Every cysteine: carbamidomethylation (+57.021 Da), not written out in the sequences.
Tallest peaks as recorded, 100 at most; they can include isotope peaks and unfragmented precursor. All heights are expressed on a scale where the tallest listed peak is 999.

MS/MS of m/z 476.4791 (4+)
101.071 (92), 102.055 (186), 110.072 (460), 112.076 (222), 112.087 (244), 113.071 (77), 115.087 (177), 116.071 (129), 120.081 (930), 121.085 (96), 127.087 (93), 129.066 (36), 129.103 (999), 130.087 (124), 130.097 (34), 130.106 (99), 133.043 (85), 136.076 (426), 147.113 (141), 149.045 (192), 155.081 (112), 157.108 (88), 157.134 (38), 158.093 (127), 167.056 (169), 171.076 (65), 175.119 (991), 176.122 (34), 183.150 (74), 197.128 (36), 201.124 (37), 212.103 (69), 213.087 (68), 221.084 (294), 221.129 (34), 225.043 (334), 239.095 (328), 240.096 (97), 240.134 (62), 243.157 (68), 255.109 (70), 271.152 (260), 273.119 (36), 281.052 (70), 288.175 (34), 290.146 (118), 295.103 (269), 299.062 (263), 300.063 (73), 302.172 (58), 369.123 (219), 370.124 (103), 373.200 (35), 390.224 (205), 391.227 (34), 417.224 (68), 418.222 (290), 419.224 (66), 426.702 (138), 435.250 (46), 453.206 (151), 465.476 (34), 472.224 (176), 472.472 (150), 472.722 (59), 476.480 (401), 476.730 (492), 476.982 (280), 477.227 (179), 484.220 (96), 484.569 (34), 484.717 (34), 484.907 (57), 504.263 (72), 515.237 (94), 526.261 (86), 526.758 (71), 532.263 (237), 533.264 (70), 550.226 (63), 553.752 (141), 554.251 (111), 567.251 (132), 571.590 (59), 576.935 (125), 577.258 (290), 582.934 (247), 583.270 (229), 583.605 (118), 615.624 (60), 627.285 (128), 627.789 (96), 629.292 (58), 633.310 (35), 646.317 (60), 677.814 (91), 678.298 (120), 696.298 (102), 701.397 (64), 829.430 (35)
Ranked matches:
1. RGGFNTFRDRENYDR (confidence 0.99)
PTMs: none; Chemical formula: C80H119N29O26; Intensity explained: 54%; Source protein: Probable ATP-dependent RNA helicase DDX5 (DDX5, P17844); Residues: 502-516; Order not fixed by the main ion series: F7-R8
Marked peaks: imm. E = 102.06 | imm. R-NH3 = 112.09 | imm. F = 120.08 | imm. F iso1 = 121.09 | imm. Y = 136.08 | y1-H2O = 157.11 | y1-NH3 = 158.09 | y1 = 175.12 | y1 iso1 = 176.12 | a3 = 243.16 | b3 = 271.15 | y2-NH3 = 273.12 | y2 = 290.15 | a4 = 390.22 | a4 iso1 = 391.23 | b4 = 418.22 | b4 iso1 = 419.22 | y6^2 = 426.70 | y3 = 453.21 | parent-NH3^4 = 472.22 | parent-NH3^4 iso1 = 472.47 | parent-NH3^4 iso2 = 472.72 | parent^4 = 476.48 | parent^4 iso1 = 476.73 | parent^4 iso2 = 476.98 | y7^2 = 484.22 | y7^2 iso1 = 484.72 | b5-NH3 = 515.24 | b9^2 = 526.26 | b9^2 iso1 = 526.76 | b5 = 532.26 | b5 iso1 = 533.26 | y4-NH3 = 550.23 | y8-NH3^2 = 553.75 | y8-NH3^2 iso1 = 554.25 | y4 = 567.25 | b14^3 = 576.94 | y14^3 = 582.93 | y14^3 iso1 = 583.27 | y14^3 iso2 = 583.61 | y9-NH3^2 = 627.29 | y9-NH3^2 iso1 = 627.79 | b6 = 633.31 | y10-NH3^2 = 677.81 | y5 = 696.30

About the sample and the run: Sample species: Homo sapiens. Sample details: material: peripheral blood mononuclear cells; treatment: inflammatory stimulation; extract: nuclear proteins; method: Q Exactive LC-MS/MS. The proteins underwent trypsin digestion. The experiment used HCD for fragmentation.